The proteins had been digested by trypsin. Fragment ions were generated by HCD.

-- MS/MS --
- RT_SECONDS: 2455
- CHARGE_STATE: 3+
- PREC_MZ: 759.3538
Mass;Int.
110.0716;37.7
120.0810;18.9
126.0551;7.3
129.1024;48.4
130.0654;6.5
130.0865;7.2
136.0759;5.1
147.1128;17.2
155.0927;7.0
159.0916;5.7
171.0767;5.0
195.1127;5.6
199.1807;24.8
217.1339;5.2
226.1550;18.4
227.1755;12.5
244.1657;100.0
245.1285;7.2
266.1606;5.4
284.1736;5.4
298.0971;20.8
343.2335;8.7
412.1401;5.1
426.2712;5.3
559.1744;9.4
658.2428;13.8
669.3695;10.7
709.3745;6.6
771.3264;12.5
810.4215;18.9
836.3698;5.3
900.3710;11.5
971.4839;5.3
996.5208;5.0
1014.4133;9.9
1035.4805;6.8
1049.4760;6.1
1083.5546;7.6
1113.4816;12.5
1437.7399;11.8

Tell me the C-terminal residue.
K = lysine.

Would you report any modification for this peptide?
Yes, the following: carbamidomethylation on C2, oxidation on M4 and oxidation on M12.

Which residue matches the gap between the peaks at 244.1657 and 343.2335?
Gap: 99.0678 | Match: valine (V) | Residue mass: 99.0684

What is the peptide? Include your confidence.
HC(+57.02)NM(+15.99)VLENVKEM(+15.99)WTEVPK, probability 0.99

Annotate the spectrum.
110.07 -> Imm-H; 129.10 -> y(1)-H2O; 130.09 -> y(1)-NH3; 147.11 -> y(1); 159.09 -> Imm-W; 226.16 -> y(2)-H2O; 244.17 -> y(2); 298.10 -> b(2); 343.23 -> y(3); 412.14 -> b(3); 559.17 -> b(4); 658.24 -> b(5); 771.33 -> b(6); 836.37 -> b(7)-CH4SO; 900.37 -> b(7); 971.48 -> y(8)-CH4SO; 1014.41 -> b(8); 1035.48 -> y(8); 1113.48 -> b(9)